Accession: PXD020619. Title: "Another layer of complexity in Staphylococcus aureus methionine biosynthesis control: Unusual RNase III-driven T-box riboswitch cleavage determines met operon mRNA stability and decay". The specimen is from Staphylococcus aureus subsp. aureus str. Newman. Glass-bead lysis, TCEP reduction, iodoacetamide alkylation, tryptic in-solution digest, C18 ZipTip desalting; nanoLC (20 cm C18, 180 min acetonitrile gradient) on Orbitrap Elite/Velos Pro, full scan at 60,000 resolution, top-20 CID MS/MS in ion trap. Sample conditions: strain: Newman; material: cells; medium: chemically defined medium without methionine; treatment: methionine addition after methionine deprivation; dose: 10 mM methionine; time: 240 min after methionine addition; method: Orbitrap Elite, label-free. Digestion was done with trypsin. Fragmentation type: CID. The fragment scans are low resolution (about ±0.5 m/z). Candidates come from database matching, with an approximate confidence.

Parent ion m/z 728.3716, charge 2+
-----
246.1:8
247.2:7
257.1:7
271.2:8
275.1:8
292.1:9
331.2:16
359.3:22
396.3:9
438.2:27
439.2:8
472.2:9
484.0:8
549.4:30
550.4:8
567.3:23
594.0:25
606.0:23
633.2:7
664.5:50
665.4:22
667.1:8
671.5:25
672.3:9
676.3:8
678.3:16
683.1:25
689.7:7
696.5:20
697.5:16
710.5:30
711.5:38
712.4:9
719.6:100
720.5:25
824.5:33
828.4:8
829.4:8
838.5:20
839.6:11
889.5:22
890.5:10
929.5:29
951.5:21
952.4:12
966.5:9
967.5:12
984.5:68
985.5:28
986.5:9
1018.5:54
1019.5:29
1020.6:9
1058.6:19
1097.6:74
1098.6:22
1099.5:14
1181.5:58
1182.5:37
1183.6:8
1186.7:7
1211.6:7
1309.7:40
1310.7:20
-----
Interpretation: GGMILC(+57.02)KEEYKK [99%]
Modified residues: carbamidomethylation on C6 | Molecular formula: C63H106N16O19S2 | Monoisotopic mass: 1454.7262 Da | Mass error: +1.7 ppm | Backbone bonds with an ion: 10 of 11 | Protein: Serine hydroxymethyltransferase (glyA, A6QIV7) | Location: 233-244 | Residues whose order the peaks leave open: none
Peak annotations: b3+ = 246.1 | y2-H2O+ = 257.1 | y2+ = 275.1 | a4+ = 331.2 | b4+ = 359.3 | y3+ = 438.2 | y3+ M+1 = 439.2 | b5+ = 472.2 | y8++ or y4-H2O+ = 549.4 | y4+ = 567.3 | y9++ = 606.0 | y10++ = 671.5 | y5-H2O+ = 678.3 | y5+ = 696.5 | precursor-H2O++ = 719.6 | y6+ = 824.5 | b8+ = 889.5 | b8+ M+1 = 890.5 | y7+ = 984.5 | y7+ M+1 = 985.5 | b9+ = 1018.5 | b9+ M+1 = 1019.5 | y8+ = 1097.6 | y8+ M+1 = 1098.6 | b10+ = 1181.5 | b10+ M+1 = 1182.5 | b11+ = 1309.7 | b11+ M+1 = 1310.7